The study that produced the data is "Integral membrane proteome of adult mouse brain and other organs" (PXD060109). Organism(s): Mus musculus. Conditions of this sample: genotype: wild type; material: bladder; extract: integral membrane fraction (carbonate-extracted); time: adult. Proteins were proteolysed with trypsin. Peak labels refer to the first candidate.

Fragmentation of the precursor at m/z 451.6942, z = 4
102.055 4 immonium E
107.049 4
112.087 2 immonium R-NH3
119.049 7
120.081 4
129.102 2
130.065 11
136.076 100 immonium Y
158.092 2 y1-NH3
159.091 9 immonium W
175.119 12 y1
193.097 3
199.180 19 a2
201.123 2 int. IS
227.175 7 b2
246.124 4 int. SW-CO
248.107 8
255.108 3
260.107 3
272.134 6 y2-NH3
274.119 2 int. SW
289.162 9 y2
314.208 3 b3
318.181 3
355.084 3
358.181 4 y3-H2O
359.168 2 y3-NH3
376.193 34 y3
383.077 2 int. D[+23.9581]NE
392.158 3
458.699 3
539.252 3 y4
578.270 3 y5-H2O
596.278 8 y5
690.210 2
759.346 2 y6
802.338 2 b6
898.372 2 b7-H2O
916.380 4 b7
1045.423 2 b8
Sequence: LISWYDNEYGYSNR with an aluminium ion in place of three protons (+23.958 Da) (unlocalised)
Reliability: 0.90
Observed mass: 1802.748 Da